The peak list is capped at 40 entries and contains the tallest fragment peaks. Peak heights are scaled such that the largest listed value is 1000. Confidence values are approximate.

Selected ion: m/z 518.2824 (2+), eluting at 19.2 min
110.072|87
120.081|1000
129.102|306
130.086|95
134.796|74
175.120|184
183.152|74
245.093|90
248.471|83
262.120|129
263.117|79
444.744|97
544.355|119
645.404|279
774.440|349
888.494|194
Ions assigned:
m/z 175.120: y1+ +R
m/z 544.355: y4+ +QLK
m/z 645.404: y5+ +T
m/z 774.440: y6+ +E
m/z 888.494: y7+ +N
m/z 444.744: y7++
m/z 262.120: b2+ +FN
m/z 245.093: b2-NH3+
m/z 120.081: immonium F
Top hit: FNETQLKR
Estimated confidence: very strong
Chemical formula: C45H74N14O14
Error: -0.6 ppm
Explained intensity: 75%
Bond coverage: 5 of 7

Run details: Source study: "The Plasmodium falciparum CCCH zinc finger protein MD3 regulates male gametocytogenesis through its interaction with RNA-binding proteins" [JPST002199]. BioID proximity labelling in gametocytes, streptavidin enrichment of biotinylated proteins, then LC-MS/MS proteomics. Experimental condition: organism: Plasmodium falciparum. The digest was prepared with trypsin. The fragmentation method was HCD.